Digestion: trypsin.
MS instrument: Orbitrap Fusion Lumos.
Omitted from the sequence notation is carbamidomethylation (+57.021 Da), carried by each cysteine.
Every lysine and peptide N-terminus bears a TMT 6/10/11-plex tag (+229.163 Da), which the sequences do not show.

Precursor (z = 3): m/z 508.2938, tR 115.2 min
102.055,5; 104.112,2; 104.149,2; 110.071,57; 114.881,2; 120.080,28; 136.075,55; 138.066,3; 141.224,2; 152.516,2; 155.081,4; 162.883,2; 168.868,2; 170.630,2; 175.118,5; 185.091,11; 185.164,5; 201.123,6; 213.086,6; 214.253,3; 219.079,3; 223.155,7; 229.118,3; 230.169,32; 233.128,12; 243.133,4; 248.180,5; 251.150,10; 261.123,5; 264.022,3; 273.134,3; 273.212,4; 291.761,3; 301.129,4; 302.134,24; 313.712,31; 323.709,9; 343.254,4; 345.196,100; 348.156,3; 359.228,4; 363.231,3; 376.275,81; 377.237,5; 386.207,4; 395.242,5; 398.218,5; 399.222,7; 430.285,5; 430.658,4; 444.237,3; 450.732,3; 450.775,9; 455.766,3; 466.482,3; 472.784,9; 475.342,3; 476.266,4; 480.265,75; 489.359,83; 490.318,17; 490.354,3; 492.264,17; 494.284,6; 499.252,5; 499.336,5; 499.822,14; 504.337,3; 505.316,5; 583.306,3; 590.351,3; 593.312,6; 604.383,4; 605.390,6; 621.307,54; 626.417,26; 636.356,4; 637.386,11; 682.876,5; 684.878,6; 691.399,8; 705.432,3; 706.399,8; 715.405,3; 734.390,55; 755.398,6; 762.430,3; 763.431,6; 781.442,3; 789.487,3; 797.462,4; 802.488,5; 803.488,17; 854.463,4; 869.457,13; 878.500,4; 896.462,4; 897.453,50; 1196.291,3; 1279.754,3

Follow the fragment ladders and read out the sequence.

The precursor at m/z 508.2938, charge 3+, has a neutral mass of 1521.860 Da.

From the C-terminus, the y series, with water plus one proton (19.018) as its origin:
y1 376.275: +357.257 = K(+229.16)
y2 489.359: +113.084 = L/I
y3 626.417: +137.058 = H
y4 789.487: +163.070 = Y
Interval from the last y ion to the full peptide (MH+): 733.38 = residues left unassigned

b series, N-terminal end first, starting from the mass of a proton (1.007):
b1 377.237: +376.230 = F with the terminal +229.16
b2 492.264: +115.027 = D
b3 621.307: +129.043 = E
b4 734.390: +113.083 = L/I
b5 897.453: +163.063 = Y
Gap between the last b ion and the whole peptide (MH+, less water): 607.40 = residues left unassigned

Calculated mass 1521.860 Da; matched peptide FDELYHLK. Caveat: nothing in these steps tells L from I.

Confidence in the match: secure
What each peak is: imm E at 102.055 | imm H at 110.071 | imm F at 120.080 | imm Y at 136.075 | HL-CO internal at 223.155 | whole tag at 230.169 | EL internal at 243.133 | HL internal at 251.150 | YH-CO internal at 273.134 | YH internal at 301.129 | y3++ at 313.712 | y1 at 376.275 | b1 at 377.237 | y4++ at 395.242 | y2 at 489.359 | b2 at 492.264 | a3 at 593.312 | b3 at 621.307 | y3 at 626.417 | a4 at 706.399 | b4 at 734.390 | y4 at 789.487 | a5 at 869.457 | b5 at 897.453